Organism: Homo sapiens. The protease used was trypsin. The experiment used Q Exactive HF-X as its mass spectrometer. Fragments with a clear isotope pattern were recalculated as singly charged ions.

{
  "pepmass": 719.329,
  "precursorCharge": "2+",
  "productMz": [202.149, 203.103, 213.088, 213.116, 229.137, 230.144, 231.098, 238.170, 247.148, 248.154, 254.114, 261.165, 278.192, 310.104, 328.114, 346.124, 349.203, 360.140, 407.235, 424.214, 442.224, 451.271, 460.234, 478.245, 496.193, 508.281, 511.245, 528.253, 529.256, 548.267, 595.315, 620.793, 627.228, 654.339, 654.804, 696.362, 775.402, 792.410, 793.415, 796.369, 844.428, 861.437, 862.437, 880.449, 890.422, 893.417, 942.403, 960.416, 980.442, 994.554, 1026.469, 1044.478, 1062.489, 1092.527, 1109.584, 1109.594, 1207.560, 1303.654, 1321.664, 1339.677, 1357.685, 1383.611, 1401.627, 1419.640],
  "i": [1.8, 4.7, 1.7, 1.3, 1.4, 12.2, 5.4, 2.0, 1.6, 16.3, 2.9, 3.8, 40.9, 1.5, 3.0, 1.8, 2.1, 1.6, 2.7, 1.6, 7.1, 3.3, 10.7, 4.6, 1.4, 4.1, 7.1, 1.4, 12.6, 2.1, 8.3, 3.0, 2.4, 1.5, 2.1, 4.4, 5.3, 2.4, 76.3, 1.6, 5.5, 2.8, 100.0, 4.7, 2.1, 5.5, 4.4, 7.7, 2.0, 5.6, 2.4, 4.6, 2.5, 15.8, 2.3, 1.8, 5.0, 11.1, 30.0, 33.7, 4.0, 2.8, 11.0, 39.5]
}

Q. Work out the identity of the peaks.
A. 278.192 is y2, 407.235 is y3, 508.281 is y4, 595.315 is y5, 696.362 is y6, 793.415 is y7, 960.416 is y8, 1092.527 is y9, 1207.560 is y10, 654.804 is y11^2+, 231.098 is b2, 346.124 is b3, 478.245 is b4, 261.165 is y2-17, 775.402 is y7-18, 862.437 is y8-98, 942.403 is y8-18, 994.554 is y9-98, 1109.584 is y10-98, 213.088 is b2-18, 328.114 is b3-18, 460.234 is b4-18, 627.228 is b5-18, 1062.489 is b10-98, 203.103 is a2, 248.154 is internal DK(+4.03), 349.203 is internal TDK(+4.03)

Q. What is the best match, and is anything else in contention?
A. ETDK(+4.03)S(+79.97)PTSTEPR(+6.02)
Match confidence: secure
Could also be: -

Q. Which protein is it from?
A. Centriole, cilia and spindle-associated protein (CCSAP, Q6IQ19), residues 141 to 152.

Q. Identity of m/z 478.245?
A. m/z 478.245 corresponds to b4, i.e. the first 4 residues (ETDK), charge 1+.